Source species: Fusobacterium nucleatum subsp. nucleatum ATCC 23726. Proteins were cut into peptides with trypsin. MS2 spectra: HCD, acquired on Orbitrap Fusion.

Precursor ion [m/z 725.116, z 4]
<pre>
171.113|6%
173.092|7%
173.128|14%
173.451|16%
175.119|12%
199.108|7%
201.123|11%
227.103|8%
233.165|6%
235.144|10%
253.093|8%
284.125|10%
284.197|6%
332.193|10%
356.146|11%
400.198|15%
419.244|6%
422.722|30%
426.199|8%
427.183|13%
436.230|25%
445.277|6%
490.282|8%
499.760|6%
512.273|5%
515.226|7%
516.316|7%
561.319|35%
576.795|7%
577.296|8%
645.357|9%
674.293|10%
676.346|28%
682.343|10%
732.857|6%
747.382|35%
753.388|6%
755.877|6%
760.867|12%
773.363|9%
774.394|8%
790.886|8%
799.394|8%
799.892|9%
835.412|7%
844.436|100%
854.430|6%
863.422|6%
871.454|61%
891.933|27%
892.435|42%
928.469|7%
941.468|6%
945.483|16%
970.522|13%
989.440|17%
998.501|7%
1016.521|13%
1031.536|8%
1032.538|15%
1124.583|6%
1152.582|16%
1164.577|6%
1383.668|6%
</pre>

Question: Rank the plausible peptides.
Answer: {"YVHDN(deam)GRLPVPNFSAGGVATPADAALMR": "90%"}

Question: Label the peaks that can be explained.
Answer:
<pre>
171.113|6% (VA internal)
173.092|7% (AT internal)
173.128|14% (?)
173.451|16% (?)
175.119|12% (y1)
199.108|7% (TP internal)
201.123|11% (?)
227.103|8% (?)
233.165|6% (?)
235.144|10% (a2)
253.093|8% (HD internal)
284.125|10% (PAD internal)
284.197|6% (?)
332.193|10% (?)
356.146|11% (?)
400.198|15% (b3)
419.244|6% (y3)
422.722|30% (y8^2)
426.199|8% (PADAA internal)
427.183|13% (?)
436.230|25% (?)
445.277|6% (?)
490.282|8% (y4)
499.760|6% (y10-18^2)
512.273|5% (?)
515.226|7% (b4)
516.316|7% (?)
561.319|35% (y5)
576.795|7% (b10^2)
577.296|8% (b10^2 isotope)
645.357|9% (?)
674.293|10% (?)
676.346|28% (y6)
682.343|10% (b12^2)
732.857|6% (?)
747.382|35% (y7)
753.388|6% (?)
755.877|6% (b13^2)
760.867|12% (?)
773.363|9% (?)
774.394|8% (?)
790.886|8% (b14-17^2)
799.394|8% (b14^2)
799.892|9% (b14^2 isotope)
835.412|7% (?)
844.436|100% (y8)
854.430|6% (?)
863.422|6% (b16^2)
871.454|61% (?)
891.933|27% (b17^2)
892.435|42% (b17^2 isotope)
928.469|7% (?)
941.468|6% (b18^2)
945.483|16% (y9)
970.522|13% (?)
989.440|17% (?)
998.501|7% (?)
1016.521|13% (y10)
1031.536|8% (?)
1032.538|15% (?)
1124.583|6% (a10)
1152.582|16% (b10)
1164.577|6% (?)
1383.668|6% (?)
</pre>

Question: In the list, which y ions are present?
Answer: y1, y3, y4, y5, y6, y7, y8, y9 and y10.